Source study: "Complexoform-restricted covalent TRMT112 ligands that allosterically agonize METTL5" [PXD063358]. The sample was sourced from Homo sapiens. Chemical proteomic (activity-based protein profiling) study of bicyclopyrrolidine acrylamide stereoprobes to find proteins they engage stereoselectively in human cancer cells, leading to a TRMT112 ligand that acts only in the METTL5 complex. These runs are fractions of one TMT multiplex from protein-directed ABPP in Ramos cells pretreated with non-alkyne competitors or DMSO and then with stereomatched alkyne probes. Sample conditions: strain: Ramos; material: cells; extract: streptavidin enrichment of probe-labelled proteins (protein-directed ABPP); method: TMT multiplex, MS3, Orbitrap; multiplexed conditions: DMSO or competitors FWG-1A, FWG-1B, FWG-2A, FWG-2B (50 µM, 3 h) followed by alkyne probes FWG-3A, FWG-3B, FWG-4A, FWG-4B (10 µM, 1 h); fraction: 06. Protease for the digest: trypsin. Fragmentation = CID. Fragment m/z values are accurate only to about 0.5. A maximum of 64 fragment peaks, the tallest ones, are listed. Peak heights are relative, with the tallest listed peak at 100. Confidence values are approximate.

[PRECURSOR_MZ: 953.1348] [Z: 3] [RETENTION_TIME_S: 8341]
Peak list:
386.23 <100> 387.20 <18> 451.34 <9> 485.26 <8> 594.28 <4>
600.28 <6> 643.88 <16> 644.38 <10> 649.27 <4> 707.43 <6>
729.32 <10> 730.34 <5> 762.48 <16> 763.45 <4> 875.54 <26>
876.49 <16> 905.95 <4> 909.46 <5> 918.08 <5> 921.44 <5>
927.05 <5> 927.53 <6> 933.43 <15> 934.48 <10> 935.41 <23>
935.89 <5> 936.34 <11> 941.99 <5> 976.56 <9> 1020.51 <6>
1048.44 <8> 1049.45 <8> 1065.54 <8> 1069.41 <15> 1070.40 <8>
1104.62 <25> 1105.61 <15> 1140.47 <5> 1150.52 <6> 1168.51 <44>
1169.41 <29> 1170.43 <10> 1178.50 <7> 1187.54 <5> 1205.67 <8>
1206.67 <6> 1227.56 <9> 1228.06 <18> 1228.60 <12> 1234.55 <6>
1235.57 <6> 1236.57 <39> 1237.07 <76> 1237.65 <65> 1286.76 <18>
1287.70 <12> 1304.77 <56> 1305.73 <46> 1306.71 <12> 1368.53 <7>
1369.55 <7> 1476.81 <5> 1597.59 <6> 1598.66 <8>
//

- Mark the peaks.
  y3 +PNR at 386.23; y4 +V at 485.26; y5 +D at 600.28; y6 +E at 729.32; y8 +GF at 933.43; y9 +D at 1048.44; y10 +W at 1234.55; b3 +[+304.2071]-TNE at 649.27; b4 +I at 762.48; b5 +I at 875.54; b6 +T at 976.56; b8 +GA at 1104.62; b9 +T at 1205.67; b10 +V at 1304.77; b12 +GD at 1476.81; b20^2 at 1237.07; b10-H2O at 1286.76; b20-H2O^2 at 1227.56; y3 iso1 at 387.20; y6 iso1 at 730.34; b4 iso1 at 763.45; y8 iso1 at 934.48; b8 iso1 at 1105.61; b9 iso1 at 1206.67; y10 iso1 at 1235.57; b10 iso1 at 1305.73

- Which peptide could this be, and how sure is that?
  [+304.2071]-TNEIITGATVGDFWDGFEDVPNR
P(correct): 0.99